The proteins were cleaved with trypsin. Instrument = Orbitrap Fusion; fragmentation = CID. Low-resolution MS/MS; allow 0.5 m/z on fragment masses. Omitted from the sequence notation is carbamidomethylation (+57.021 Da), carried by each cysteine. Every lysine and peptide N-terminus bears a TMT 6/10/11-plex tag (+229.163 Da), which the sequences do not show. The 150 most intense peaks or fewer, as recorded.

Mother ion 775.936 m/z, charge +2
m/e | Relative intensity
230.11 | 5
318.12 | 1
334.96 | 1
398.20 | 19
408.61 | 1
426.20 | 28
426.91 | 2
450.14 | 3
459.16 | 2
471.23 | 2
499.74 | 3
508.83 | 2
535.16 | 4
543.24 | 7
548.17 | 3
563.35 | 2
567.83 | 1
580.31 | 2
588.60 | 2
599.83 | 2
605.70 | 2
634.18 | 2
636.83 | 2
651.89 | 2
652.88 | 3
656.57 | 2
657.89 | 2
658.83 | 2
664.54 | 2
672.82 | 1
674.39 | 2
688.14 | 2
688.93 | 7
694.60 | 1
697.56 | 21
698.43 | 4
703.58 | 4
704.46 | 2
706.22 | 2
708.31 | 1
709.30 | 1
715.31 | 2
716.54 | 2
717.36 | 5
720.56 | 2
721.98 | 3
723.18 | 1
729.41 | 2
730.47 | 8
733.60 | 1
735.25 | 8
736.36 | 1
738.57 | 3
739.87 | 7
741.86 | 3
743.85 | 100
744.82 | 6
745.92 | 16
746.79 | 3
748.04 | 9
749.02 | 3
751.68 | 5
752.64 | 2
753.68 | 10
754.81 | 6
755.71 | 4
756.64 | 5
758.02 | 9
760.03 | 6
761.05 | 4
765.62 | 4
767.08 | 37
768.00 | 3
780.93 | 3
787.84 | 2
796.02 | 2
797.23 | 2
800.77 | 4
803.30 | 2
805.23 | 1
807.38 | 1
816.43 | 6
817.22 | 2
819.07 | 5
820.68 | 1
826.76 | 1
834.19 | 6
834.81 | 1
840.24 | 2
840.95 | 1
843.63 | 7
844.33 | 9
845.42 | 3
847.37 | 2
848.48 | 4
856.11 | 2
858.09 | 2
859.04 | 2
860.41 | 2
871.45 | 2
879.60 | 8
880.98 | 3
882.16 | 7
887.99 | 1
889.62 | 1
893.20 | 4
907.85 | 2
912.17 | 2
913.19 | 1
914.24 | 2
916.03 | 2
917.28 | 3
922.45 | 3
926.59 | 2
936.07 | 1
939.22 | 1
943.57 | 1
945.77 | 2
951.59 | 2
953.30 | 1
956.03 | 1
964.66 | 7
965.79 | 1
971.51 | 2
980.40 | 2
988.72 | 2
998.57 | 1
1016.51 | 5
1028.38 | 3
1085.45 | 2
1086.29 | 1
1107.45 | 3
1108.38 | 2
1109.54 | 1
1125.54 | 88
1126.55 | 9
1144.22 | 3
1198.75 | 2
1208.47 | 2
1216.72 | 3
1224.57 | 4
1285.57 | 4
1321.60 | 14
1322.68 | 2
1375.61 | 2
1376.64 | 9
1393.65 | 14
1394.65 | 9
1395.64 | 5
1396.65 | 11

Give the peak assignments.
y4 = 535.16 | y5 = 634.18 | y6 = 735.25 | y8 = 971.51 | y9 = 1028.38 | y10 = 1125.54 | y11 = 1224.57 | b2 = 426.20 | b8 = 1016.51 | b10 = 1216.72 | b11 = 1376.64 | y10-H2O = 1107.45 | a2 = 398.20 | precursor-H2O(2+) = 767.08 | y6 M+1 = 736.36 | y10-H2O M+1 = 1108.38 | y10 M+1 = 1126.55

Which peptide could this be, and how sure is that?
PVPGHVTVSICR
P(correct): 99%
Could also be: none in contention

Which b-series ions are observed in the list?
b2, b8, b10 and b11.

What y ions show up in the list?
y4, y5, y6, y8, y9, y10 and y11.

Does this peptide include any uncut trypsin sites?
Zero.